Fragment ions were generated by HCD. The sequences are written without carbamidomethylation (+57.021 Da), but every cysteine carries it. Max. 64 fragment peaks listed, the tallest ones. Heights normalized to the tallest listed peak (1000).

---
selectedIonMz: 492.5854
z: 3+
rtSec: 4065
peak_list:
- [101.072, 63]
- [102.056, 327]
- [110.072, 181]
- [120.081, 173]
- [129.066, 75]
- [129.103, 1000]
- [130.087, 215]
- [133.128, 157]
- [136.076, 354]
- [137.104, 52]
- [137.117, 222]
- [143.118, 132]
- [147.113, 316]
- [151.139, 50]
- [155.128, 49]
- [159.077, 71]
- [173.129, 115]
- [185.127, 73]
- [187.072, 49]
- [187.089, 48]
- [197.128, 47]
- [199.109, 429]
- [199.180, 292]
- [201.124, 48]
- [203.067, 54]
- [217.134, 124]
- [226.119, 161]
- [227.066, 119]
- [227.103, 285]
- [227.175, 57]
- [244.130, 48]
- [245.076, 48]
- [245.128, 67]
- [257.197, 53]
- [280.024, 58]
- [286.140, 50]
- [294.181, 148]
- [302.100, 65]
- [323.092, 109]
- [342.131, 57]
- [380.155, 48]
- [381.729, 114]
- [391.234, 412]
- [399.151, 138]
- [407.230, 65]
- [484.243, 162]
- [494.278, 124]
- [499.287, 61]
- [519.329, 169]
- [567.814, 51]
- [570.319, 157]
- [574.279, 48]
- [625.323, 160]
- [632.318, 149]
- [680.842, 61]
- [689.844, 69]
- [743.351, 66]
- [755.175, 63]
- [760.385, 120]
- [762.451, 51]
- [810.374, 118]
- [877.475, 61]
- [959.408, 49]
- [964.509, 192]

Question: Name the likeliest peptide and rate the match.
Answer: PEDGLSDDKKPFK (0.99)

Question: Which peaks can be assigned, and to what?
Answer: 102.056: imm(E), 120.081: imm(F), 129.103: y1-H2O, 130.087: y1-NH3, 147.113: y1, 199.109: a2, 227.103: b2, 286.140: internal-DGL, 294.181: y2, 302.100: internal-EDG, 342.131: b3, 381.729: y6++, 391.234: y3, 399.151: b4, 519.329: y4, 567.814: y10++, 625.323: y11++, 680.842: y12-H2O++, 689.844: y12++, 762.451: y6, 877.475: y7, 964.509: y8